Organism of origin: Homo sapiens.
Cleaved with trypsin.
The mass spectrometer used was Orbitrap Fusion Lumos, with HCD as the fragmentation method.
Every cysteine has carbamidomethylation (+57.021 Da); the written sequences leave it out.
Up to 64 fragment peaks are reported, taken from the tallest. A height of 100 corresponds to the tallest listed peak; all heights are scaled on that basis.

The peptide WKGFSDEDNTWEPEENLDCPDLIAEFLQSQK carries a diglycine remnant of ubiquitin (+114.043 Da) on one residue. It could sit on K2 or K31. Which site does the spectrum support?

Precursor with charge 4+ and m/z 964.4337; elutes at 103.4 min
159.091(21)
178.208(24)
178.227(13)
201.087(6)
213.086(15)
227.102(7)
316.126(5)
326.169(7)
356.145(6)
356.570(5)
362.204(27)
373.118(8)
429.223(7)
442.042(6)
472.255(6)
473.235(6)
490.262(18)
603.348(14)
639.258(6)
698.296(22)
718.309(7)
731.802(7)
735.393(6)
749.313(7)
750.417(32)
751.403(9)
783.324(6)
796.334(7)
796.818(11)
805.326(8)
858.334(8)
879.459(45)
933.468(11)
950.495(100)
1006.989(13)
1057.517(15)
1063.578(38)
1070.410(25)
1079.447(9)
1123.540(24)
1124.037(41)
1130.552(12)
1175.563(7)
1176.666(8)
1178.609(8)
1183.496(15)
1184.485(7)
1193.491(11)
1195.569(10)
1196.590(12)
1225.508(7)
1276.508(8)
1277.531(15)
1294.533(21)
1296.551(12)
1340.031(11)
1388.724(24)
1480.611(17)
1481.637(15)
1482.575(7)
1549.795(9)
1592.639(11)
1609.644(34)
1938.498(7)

K2 bears the modification, and the peptide is WK[+114.0429]GFSDEDNTWEPEENLDCPDLIAEFLQSQK. Ion(s) y_7 at 879.459, y_8 at 950.495 and y_9 at 1063.578: match for K2, no match for K31.

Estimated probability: 0.99
Marked peaks: 159.091 imm. W; 201.087 internal AE; 213.086 internal PD; 227.102 internal EP; 316.126 internal WE; 326.169 internal PDL; 356.145 internal EPE; 362.204 y_3; 373.118 internal DCP; 429.223 b_2; 472.255 y_4-H2O; 473.235 y_4-NH3; 490.262 y_4; 603.348 y_5; 639.258 b_10-NH3(2+); 698.296 internal PEENLD; 731.802 b_11-H2O(2+); 750.417 y_6; 796.334 b_12-H2O(2+); 796.818 b_12-NH3(2+); 805.326 b_12(2+); 879.459 y_7; 933.468 y_8-NH3; 950.495 y_8; 1063.578 y_9; 1079.447 b_8; 1123.540 y_19(2+); 1124.037 y_19(2+) iso1; 1176.666 y_10; 1193.491 b_9; 1276.508 b_10-H2O; 1294.533 b_10; 1340.031 b_21(2+); 1388.724 y_12; 1480.611 b_11; 1592.639 b_12-NH3; 1609.644 b_12